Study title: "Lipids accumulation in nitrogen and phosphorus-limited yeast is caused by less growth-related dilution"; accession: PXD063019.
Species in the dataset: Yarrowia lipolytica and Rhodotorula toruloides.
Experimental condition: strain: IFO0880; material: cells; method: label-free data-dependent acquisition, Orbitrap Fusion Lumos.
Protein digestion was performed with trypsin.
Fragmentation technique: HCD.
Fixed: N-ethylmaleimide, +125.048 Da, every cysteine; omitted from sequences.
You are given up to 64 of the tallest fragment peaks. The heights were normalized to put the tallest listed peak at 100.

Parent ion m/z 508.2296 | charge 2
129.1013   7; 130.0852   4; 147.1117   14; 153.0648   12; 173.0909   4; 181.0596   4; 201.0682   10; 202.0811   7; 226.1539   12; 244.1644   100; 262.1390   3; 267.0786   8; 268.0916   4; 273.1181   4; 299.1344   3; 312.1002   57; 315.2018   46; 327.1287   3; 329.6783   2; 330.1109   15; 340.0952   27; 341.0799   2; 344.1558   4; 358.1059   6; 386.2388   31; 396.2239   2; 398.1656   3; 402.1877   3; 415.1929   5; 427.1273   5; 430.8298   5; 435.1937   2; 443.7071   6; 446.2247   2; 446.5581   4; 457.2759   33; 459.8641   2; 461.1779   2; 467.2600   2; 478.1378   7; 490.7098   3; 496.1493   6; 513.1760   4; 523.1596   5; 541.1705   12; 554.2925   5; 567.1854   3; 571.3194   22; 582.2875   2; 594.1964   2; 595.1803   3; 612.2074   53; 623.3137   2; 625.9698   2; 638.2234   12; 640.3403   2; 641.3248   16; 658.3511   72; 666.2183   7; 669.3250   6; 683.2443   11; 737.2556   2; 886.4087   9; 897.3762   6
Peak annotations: 147.1117 [y1 +K]; 244.1644 [y2 +P]; 315.2018 [y3 +A]; 386.2388 [y4 +A]; 457.2759 [y5 +A]; 571.3194 [y6 +N]; 658.3511 [y7 +S]; 329.6783 [y7²⁺]; 886.4087 [y8 +C]; 443.7071 [y8²⁺]; 358.1059 [b2 +EC]; 129.1013 [y1-H2O]; 130.0852 [y1-NH3]; 226.1539 [y2-H2O]; 554.2925 [y6-NH3]; 640.3403 [y7-H2O]; 641.3248 [y7-NH3]; 435.1937 [y8-NH3²⁺]; 340.0952 [b2-H2O]; 427.1273 [b3-H2O]; 541.1705 [b4-H2O]; 612.2074 [b5-H2O]; 683.2443 [b6-H2O]; 330.1109 [a2]; 202.0811 [SN internal]; 273.1181 [SNA internal]; 344.1558 [SNAA internal]
Top candidate: ECSNAAAPK - 99%
Precursor error: +0.6 ppm; Explained intensity: 71%; Cleavages seen: 8 of 8; Measured neutral mass: 1014.445 Da; Order taken from the database: none